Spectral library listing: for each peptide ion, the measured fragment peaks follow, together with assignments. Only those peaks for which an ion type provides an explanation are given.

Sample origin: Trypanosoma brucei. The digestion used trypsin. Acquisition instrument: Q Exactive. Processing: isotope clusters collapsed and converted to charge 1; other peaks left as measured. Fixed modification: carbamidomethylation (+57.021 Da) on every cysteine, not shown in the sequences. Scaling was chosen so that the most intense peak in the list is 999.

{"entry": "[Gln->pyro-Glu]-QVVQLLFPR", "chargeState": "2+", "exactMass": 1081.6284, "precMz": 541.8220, "peaks": {"101.07": [184, "imm. Q"], "120.08": [275, "imm. F"], "175.12": [330, "y1"], "183.11": [200, "a2"], "228.13": [312, "int. VQ"], "255.15": [277, "y2-NH3"], "272.17": [663, "y2"], "310.18": [529, "b3"], "419.24": [999, "y3"], "438.24": [602, "b4"], "532.32": [954, "y4"], "551.32": [175, "b5"], "645.41": [310, "y5"]}}
Assignment confidence: very strong, 99%

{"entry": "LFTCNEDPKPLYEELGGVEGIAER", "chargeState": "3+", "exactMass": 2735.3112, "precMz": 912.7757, "peaks": {"102.06": [40, "imm. E"], "120.08": [211, "imm. F"], "136.08": [151, "imm. Y"], "175.12": [160, "y1"], "183.15": [53, "int. PL-CO"], "211.14": [76, "int. PL"], "226.16": [142, "int. PK"], "228.14": [68, "int. LGG"], "233.17": [247, "a2"], "261.16": [135, "b2"], "262.09": [75, "int. TC"], "293.11": [38, "int. YE"], "374.21": [56, "int. PLY"], "375.20": [84, "y3"], "503.25": [62, "int. PLYE"], "519.15": [43, "int. CNED"], "545.31": [220, "y5"], "632.30": [54, "int. PLYEE"], "674.35": [259, "y6"], "728.40": [56, "int. PKPLYE"], "830.44": [304, "y8"], "880.35": [74, "b7"], "887.46": [999, "y9"], "1000.54": [239, "y10"], "1129.59": [78, "y11"], "1631.82": [94, "y15"], "1856.98": [353, "y17"]}}
Assignment confidence: very strong, 99%